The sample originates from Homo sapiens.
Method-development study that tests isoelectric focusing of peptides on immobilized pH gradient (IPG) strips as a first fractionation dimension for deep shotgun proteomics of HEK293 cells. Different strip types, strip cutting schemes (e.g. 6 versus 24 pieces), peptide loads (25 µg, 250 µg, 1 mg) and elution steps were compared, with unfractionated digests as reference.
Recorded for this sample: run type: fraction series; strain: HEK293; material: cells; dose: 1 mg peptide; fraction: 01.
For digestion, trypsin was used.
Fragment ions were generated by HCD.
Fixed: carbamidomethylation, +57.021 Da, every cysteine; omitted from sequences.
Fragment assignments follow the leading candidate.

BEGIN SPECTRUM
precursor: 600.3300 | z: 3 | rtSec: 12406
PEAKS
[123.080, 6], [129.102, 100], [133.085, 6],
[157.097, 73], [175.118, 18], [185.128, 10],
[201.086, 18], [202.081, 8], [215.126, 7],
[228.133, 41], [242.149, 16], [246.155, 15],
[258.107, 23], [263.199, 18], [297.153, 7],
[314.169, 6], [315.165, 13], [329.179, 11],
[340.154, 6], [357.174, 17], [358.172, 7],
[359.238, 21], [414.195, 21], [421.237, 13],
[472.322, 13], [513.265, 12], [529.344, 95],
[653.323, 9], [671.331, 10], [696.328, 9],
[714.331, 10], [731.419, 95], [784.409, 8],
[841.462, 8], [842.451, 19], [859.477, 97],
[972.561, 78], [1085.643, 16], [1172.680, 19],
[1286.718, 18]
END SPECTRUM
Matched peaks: {"175.118": "y1", "246.155": "y2", "359.238": "y3", "472.322": "y4", "529.344": "y5", "731.419": "y7", "859.477": "y8", "972.561": "y9", "1085.643": "y10", "1172.680": "y11", "1286.718": "y12", "157.097": "b1", "228.133": "b2", "357.174": "b3", "414.195": "b4", "513.265": "b5", "714.331": "b7", "842.451": "y8-NH3", "696.328": "b7-H2O", "129.102": "a1", "329.179": "a3", "185.128": "int(LA)", "201.086": "int(AE)", "202.081": "int(NS)", "242.149": "int(LQ)", "258.107": "int(AEG)", "297.153": "int(NSL-H2O)", "315.165": "int(NSL)", "358.172": "int(GVNS)"}
First choice: [Carbamyl]-IAEGVNSLLQMAGLLAR
ID confidence: 99%
Molecular formula: C77H135N23O24S
Calculated monoisotopic mass: 1797.9771 Da
Cleavages seen: 15 of 16
From protein: Replication factor C subunit 2 (RFC2, P35250)
Protein's organism: Homo sapiens
Neutral mass: 1797.968 Da